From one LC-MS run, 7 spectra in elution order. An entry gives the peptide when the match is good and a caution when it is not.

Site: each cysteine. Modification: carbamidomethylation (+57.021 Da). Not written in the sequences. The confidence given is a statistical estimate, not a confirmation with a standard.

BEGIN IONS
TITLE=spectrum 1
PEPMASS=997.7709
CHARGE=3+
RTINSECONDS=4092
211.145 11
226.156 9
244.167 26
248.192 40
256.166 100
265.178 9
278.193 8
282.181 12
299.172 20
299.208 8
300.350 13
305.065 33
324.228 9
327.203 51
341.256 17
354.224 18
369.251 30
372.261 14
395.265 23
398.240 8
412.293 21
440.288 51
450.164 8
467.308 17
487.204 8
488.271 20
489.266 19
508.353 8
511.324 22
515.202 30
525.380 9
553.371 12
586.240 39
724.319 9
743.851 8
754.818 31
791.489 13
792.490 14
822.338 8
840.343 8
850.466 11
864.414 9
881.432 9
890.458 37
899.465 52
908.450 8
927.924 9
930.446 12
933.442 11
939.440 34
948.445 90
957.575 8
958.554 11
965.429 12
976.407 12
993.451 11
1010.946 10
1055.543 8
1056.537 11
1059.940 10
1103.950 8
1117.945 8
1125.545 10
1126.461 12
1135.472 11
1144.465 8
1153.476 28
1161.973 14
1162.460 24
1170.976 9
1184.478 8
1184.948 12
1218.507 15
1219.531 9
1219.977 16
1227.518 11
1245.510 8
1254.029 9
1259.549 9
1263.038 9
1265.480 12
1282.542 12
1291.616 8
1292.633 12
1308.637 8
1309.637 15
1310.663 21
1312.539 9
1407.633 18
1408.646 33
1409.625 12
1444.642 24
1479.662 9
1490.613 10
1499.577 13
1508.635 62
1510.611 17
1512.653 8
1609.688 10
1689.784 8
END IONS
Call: LAALALAS[Phospho]SENSSSTPEECEEM[Oxidation]SEKPK
Probability correct: 20%
Also possible: LAALALASSENS[Phospho]SSTPEECEEM[Oxidation]SEKPK (15%); LAALALASSENSS[Phospho]STPEECEEM[Oxidation]SEKPK (15%); LAALALASSENSSS[Phospho]TPEECEEM[Oxidation]SEKPK (15%); none of these (35%)
The site of the modification is ambiguous.
Neutral mass: 2990.291 Da
Fragment assignments under the best match: {"y2-H2O": 226.156, "y2": 244.167, "b3": 256.166, "AALA internal": 327.203, "a4": 341.256, "b4": 369.251, "y3": 372.261, "a5": 412.293, "b5": 440.288, "a6": 525.380, "b6": 553.371, "y12++": 754.818, "y14-NH3++": 840.343, "y7": 864.414, "y8": 993.451, "y9-H2O": 1135.472, "y9": 1153.476, "y21-H3PO4++": 1170.976, "y21++": 1219.977, "y22-H3PO4++": 1227.518, "y23-H3PO4++": 1263.038, "y10": 1282.542, "y12-H2O": 1490.613, "y12": 1508.635, "y13": 1609.688}

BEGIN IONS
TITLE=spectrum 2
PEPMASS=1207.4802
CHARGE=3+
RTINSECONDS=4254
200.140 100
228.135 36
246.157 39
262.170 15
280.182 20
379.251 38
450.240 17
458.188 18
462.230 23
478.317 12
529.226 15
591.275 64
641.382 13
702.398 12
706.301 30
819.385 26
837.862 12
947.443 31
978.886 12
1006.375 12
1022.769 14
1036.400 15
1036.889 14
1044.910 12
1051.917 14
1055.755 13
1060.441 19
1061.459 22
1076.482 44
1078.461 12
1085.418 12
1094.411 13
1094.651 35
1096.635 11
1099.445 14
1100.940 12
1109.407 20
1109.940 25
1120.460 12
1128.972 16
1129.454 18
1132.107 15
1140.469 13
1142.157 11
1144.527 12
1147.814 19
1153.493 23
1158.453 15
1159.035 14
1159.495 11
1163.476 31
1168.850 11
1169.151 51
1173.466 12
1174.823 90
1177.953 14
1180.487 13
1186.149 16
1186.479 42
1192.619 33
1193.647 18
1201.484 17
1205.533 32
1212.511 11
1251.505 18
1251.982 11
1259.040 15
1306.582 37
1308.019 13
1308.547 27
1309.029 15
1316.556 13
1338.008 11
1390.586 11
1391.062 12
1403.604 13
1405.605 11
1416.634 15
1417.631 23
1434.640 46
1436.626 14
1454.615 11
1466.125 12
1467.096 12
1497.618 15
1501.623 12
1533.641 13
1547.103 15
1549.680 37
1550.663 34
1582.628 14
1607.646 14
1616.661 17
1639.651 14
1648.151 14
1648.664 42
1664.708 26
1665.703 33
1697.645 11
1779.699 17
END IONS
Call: NIDDASQM[Oxidation]DLFHRDS[Phospho]DDDQTEEQLDESEAR
Probability correct: 99%
Precursor mass error: +0.6 ppm
Source protein: Claspin (CLSPN, Q9HAW4)
Neutral mass: 3619.419 Da
Stretches of unproven order: N1-I2, S6-D9, R13-D14, S27-E28, A29-R30
Fragment assignments: {"a2": 200.140, "b2": 228.135, "y2": 246.157, "b4": 458.188, "y4": 462.230, "b5": 529.226, "y5": 591.275, "y6": 706.301, "y7": 819.385, "b14++": 837.862, "y8": 947.443, "b16++": 978.886, "b9": 1006.375, "b17++": 1036.400, "b18-H3PO4++": 1044.910, "y18-H3PO4++": 1060.441, "y9": 1076.482, "y18++": 1109.407, "y19-H3PO4++": 1128.972, "precursor-H3PO4+++": 1174.823, "y19++": 1177.953, "precursor-CH4SO+++": 1186.149, "precursor-CH4SO+++ 13C": 1186.479, "precursor-H2O+++": 1201.484, "y10": 1205.533, "y20++": 1251.505, "y21-H3PO4++": 1259.040, "y11": 1306.582, "y21++": 1308.019, "y22-H3PO4++": 1316.556, "b12": 1403.604, "y12-H2O": 1416.634, "y12-NH3": 1417.631, "y12": 1434.640, "y25-H3PO4++": 1497.618, "y13": 1549.680, "y27-CH4SO++": 1607.646, "y27++": 1639.651, "y28-H3PO4++": 1648.151, "y28-H3PO4++ 13C": 1648.664, "y14": 1664.708, "y14 13C": 1665.703, "y15": 1779.699}

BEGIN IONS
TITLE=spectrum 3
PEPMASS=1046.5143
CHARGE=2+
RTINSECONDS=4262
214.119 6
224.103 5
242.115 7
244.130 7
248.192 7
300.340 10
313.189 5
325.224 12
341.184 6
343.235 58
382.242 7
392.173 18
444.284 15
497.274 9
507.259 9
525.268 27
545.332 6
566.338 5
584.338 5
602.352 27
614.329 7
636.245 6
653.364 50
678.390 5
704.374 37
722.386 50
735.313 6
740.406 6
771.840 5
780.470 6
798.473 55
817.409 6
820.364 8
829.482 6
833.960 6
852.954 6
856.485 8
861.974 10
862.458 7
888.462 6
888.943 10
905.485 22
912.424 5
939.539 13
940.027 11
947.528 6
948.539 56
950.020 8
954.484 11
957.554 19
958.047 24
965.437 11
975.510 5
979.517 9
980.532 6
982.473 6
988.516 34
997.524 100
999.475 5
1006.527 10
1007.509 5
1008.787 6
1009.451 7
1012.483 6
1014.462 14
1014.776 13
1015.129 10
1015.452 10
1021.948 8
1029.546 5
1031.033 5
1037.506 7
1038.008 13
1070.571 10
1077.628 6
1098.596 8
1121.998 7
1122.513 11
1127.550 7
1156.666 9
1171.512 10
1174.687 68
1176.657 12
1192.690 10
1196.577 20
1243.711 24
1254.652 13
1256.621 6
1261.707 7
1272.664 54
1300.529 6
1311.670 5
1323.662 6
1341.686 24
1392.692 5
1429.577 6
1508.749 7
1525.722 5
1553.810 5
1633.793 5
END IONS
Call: SPSGPVKS[Phospho]PPLS[Phospho]PVGTTPVK
Probability correct: 99%
Precursor mass error: +4.1 ppm
Source protein: Ashwin (C2orf49, Q9BVC5)
Neutral mass: 2091.014 Da
Stretches of unproven order: S1-V6, P13-V14, P18-K20
Fragment assignments: {"PSG-H2O internal": 224.103, "PSG internal": 242.115, "a3": 244.130, "y3-H2O": 325.224, "SGPV internal": 341.184, "y3": 343.235, "y4": 444.284, "a6": 497.274, "b6-H2O": 507.259, "b6": 525.268, "y5": 545.332, "y6-H2O": 584.338, "y6": 602.352, "b7": 653.364, "b8-H3PO4": 722.386, "y8-H2O": 780.470, "y8": 798.473, "b8": 820.364, "y17-H3PO4++": 861.974, "y18-H3PO4++": 905.485, "precursor-H3PO4++": 997.524, "b10": 1014.462, "precursor-H2O++": 1037.506, "precursor-NH3++": 1038.008, "y11-H3PO4": 1077.628, "b11": 1127.550, "y12-H3PO4": 1174.687, "b12-H3PO4": 1196.577, "y12-H2O": 1254.652, "y12": 1272.664, "y13-H3PO4": 1341.686, "b14-H3PO4": 1392.692}

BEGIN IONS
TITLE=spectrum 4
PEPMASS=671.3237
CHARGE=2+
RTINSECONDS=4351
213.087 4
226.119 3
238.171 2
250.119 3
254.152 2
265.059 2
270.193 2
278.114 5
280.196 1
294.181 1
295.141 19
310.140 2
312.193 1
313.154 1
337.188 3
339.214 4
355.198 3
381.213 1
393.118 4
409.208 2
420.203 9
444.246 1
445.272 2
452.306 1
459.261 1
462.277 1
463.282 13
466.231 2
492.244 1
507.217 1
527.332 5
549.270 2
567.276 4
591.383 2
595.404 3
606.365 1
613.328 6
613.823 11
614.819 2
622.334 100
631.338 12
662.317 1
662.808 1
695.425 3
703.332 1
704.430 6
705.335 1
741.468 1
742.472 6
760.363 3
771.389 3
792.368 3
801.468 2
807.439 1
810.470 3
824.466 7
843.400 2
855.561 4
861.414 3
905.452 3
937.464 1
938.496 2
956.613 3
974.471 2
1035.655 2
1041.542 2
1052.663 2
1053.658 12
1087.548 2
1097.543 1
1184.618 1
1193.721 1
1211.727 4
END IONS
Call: RIS[Phospho]LSGLDNMR
Probability correct: 99%
Precursor mass error: +4.2 ppm
Source protein: GRB2-associated-binding protein 3 (GAB3, Q8WWW8)
Neutral mass: 1340.633 Da
Stretches of unproven order: R1-I2, G6-D8, N9-R11
Fragment assignments: {"b2": 270.193, "b3-H3PO4": 339.214, "y3": 420.203, "precursor-H3PO4++": 622.334, "precursor-H2O++": 662.317, "precursor-NH3++": 662.808, "y6": 705.335, "y7": 792.368, "b8-H3PO4": 824.466, "y8": 905.452, "y9-H3PO4": 974.471, "y10-H3PO4": 1087.548}

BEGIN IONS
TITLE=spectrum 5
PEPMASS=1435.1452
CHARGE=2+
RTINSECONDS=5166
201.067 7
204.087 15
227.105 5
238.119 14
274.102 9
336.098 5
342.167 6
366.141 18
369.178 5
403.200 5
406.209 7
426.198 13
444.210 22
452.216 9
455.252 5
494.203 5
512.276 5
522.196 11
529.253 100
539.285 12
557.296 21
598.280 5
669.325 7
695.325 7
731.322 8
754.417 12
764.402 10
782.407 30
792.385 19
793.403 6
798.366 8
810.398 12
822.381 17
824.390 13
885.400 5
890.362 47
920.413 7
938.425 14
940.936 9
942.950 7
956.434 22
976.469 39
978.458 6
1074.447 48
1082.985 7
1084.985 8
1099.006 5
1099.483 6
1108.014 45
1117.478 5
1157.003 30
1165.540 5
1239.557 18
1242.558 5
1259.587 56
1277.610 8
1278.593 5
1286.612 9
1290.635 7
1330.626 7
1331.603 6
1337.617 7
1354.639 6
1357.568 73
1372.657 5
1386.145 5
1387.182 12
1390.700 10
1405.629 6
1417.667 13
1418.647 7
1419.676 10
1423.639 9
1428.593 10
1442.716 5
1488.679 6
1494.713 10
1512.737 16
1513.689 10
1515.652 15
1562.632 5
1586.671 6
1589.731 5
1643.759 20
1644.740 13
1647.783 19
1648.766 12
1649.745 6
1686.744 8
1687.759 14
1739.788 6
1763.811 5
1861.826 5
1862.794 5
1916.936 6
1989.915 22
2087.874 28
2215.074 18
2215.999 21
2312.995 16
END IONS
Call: SGELGLPGAPESSTASAPGEPSPPS[Phospho]PPCR
Probability correct: 99%
Precursor mass error: +4.2 ppm
Source protein: DDB1- and CUL4-associated factor 10 (DCAF10, Q5QP82)
Neutral mass: 2868.276 Da
Stretches of unproven order: S1-E3, L4-G5, P7-A9, P10-T14, P18-E20, P21-S22, P23-S25, P26-R29
Fragment assignments: {"PE internal": 227.105, "b3": 274.102, "b4-H2O": 369.178, "b5-H2O": 426.198, "b5": 444.210, "PGAPE internal": 452.216, "y4": 529.253, "b6-H2O": 539.285, "b6": 557.296, "y5-H3PO4": 598.280, "y6-H3PO4": 695.325, "b9-H2O": 764.402, "b9": 782.407, "y7-H3PO4": 792.385, "y7": 890.362, "y9-H3PO4": 976.469, "y9": 1074.447, "y22-H2O++": 1099.483, "y23-H3PO4++": 1108.014, "y23++": 1157.003, "y12-H3PO4": 1259.587, "y13-H3PO4": 1330.626, "b15": 1354.639, "y12": 1357.568, "precursor-H3PO4++": 1386.145, "y14-H3PO4": 1417.667, "y13": 1428.593, "y15-H3PO4": 1488.679, "b17-H2O": 1494.713, "b17": 1512.737, "y14": 1515.652, "y15": 1586.671, "y16-H3PO4": 1589.731, "b19-H2O": 1648.766, "y18-H3PO4": 1763.811, "y20-H3PO4": 1989.915, "y20": 2087.874, "y23": 2312.995}

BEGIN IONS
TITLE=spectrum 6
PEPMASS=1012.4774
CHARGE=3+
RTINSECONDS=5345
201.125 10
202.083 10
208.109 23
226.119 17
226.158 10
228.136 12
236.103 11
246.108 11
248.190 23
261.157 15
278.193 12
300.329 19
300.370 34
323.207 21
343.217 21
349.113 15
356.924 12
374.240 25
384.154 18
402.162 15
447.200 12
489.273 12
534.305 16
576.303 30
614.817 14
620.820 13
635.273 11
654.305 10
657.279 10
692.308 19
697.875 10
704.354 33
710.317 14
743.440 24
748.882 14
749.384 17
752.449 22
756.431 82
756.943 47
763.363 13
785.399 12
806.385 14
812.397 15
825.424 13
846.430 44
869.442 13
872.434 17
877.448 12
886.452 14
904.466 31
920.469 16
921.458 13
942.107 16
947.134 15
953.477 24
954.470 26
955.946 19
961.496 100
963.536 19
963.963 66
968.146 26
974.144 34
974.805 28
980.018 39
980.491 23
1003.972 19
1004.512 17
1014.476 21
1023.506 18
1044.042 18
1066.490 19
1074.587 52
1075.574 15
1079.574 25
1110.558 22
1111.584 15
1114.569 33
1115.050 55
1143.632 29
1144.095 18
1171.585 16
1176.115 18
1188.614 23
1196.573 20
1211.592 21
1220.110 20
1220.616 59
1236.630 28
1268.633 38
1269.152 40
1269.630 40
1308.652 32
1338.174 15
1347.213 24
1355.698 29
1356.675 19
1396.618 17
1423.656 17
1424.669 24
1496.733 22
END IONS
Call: TGSSS[Phospho]PPGGPPKPGSQLDSM[Oxidation]LGSLQSDLNK
Probability correct: 75%
Also possible: TGSS[Phospho]SPPGGPPKPGSQLDSM[Oxidation]LGSLQSDLNK (20%)
The site of the modification is ambiguous.
Source protein: Paxillin (PXN, P49023)
Neutral mass: 3034.410 Da
Fragment assignments under the best match: {"b3": 246.108, "y2": 261.157, "PPK internal": 323.207, "y3": 374.240, "b5-H3PO4": 402.162, "y4": 489.273, "PGGPPK internal": 534.305, "y5": 576.303, "y6": 704.354, "b9-H3PO4": 710.317, "y8-H2O": 886.452, "y8": 904.466, "y18++": 953.477, "y9": 961.496, "b22++": 1066.490, "y10": 1074.587, "y21++": 1114.569, "y23++": 1171.585, "y24-NH3++": 1211.592, "y24++": 1220.110, "y25++": 1268.633, "y12": 1308.652, "y13": 1423.656, "y13 13C": 1424.669}

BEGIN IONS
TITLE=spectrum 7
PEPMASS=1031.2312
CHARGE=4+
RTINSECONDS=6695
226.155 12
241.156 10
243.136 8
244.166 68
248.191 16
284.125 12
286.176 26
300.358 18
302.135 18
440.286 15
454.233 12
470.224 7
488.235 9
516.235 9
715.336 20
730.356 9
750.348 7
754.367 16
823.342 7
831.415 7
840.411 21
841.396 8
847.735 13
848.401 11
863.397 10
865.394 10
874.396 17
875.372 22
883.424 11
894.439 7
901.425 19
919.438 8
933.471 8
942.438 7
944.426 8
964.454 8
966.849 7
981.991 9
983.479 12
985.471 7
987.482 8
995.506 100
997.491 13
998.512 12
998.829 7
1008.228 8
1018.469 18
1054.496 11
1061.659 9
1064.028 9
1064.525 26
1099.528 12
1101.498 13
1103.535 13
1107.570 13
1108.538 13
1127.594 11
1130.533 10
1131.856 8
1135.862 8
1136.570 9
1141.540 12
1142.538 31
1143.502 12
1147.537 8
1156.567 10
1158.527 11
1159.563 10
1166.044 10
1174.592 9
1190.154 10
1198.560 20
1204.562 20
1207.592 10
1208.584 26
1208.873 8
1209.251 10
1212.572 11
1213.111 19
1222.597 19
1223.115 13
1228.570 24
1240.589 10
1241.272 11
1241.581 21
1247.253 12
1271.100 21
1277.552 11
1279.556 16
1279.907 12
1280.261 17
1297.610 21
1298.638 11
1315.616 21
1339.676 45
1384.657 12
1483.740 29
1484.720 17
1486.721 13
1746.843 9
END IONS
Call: SVVSDLEADDVKGS[Phospho]VPLSSS[Phospho]PPATHFPDETEITNPVPK
Probability correct: 50%
Also possible: SVVSDLEADDVKGS[Phospho]VPLS[Phospho]SSPPATHFPDETEITNPVPK (20%); SVVSDLEADDVKGS[Phospho]VPLSS[Phospho]SPPATHFPDETEITNPVPK (10%); none of these (20%)
The site of the modification is ambiguous.
Neutral mass: 4120.896 Da
Fragment assignments under the best match: {"y2-H2O": 226.155, "y2": 244.166, "VSD-H2O internal": 284.125, "b3": 286.176, "VSD internal": 302.135, "y4": 440.286, "b5-H2O": 470.224, "b5": 488.235, "b7": 730.356, "y23+++": 847.735, "y18++": 995.506, "y10": 1127.594, "b11": 1130.533, "y21++": 1166.044, "y22++": 1222.597, "b12-H2O": 1240.589, "b12-NH3": 1241.581, "y23++": 1271.100, "y35+++": 1279.556, "b13-H2O": 1297.610, "b13": 1315.616, "y12": 1339.676, "b14-H3PO4": 1384.657, "b15-H3PO4": 1483.740, "y13": 1486.721}

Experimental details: Sample from Homo sapiens. Sample conditions: strain: Jurkat (CD22BBz CAR clone) co-incubated with NALM6; material: cells; time: 15 min co-incubation; extract: phosphopeptides (TiO2 and Fe-NTA enrichment); fraction: high pH fraction 11. The proteins had been digested by trypsin. The instrument in this experiment was Q Exactive HF-X; ions were fragmented by HCD.